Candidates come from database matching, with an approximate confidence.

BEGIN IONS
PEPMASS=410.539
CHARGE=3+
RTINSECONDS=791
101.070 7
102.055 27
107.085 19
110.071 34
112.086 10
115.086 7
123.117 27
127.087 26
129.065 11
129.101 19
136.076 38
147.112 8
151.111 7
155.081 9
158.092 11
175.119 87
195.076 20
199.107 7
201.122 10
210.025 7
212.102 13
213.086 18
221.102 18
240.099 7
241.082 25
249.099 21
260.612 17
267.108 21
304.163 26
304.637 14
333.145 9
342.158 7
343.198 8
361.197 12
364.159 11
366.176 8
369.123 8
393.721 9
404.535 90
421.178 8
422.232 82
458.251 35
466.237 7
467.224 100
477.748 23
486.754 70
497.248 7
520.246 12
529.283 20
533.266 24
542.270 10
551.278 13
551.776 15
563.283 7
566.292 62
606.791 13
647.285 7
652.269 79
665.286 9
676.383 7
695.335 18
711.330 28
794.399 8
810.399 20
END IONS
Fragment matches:
* 175.12 = y1 +R
* 361.20 = y2 +W
* 458.25 = y3 +P
* 529.28 = y4 +A
* 343.20 = y5(2+) +R
* 393.72 = y6(2+) +T
* 422.23 = y7(2+) +G
* 486.75 = y8(2+) +E
* 551.28 = y9(2+) +E
* 158.09 = y1-NH3
* 477.75 = y8-H2O(2+)
* 542.27 = y9-H2O(2+)
* 240.10 = b2-H2O
* 241.08 = b2-NH3
* 342.16 = b6-H2O(2+)
* 101.07 = a1
* 404.54 = parent-H2O(3+)
* 102.06 = E immonium
* 112.09 = R-NH3 immonium
* 551.78 = y9(2+)+i
ID: QEEGTRAPWR
Posterior probability: 0.99
PTMs: none
Formula: C52H80N18O17
Backbone bonds with an ion: 9 of 9
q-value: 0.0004
Protein: Testis-specific H1 histone (H1-7, Q75WM6)
Organism: Homo sapiens
Neutral mass: 1228.595 Da
Stretches of unproven order: none

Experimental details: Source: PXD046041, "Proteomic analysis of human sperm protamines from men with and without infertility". Biological source: Homo sapiens. Hypotonic sperm lysis, reduction/alkylation, HCl acid extraction and TCA precipitation of protamines; SDS-PAGE protamine 1/2 bands digested with trypsin, chymotrypsin or elastase; nanoLC C18 30 min gradient, Orbitrap Fusion Lumos data-dependent MS/MS. Conditions of this sample: material: sperm; extract: acid-extracted protamines, gel bands of protamine 1 and 2. The digestion used trypsin. Spectra were acquired on Orbitrap Fusion Lumos.